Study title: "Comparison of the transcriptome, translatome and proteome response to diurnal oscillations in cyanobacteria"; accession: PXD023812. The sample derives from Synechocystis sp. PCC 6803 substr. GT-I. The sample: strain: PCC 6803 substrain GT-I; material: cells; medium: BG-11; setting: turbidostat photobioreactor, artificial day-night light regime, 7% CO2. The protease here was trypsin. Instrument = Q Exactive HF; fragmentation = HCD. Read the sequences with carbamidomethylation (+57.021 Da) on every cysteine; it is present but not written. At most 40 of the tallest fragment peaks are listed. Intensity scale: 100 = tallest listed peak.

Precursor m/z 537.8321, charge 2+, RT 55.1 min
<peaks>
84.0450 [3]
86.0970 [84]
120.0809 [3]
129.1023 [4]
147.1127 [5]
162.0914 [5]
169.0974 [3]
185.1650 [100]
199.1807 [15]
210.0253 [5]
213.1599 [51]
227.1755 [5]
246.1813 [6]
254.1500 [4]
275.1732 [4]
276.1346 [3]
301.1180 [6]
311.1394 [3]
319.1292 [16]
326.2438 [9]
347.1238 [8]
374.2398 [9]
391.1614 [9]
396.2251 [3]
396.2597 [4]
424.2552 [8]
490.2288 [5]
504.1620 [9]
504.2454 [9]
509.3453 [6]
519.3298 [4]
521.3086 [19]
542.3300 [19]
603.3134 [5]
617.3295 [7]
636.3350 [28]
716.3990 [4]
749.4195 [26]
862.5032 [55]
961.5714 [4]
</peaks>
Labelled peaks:
m/z 86.0970: immonium L/I
m/z 120.0809: immonium F
m/z 129.1023: y1-H2O
m/z 147.1127: y1
m/z 185.1650: a2
m/z 199.1807: LI-CO internal
m/z 213.1599: b2
m/z 227.1755: LI internal
m/z 246.1813: y2
m/z 276.1346: FGA internal
m/z 326.2438: b3
m/z 374.2398: y4
m/z 391.1614: DFGA internal
m/z 521.3086: y5
m/z 636.3350: y6
m/z 749.4195: y7
m/z 862.5032: y8
m/z 961.5714: y9
Best match: LVLIDFGAVK, near certain
PTMs: none
Intensity explained: 76%
Protein: Serine/threonine-protein kinase B (spkB, P74297)
Residues: 178-187
Order not shown by the fragments: G7-A8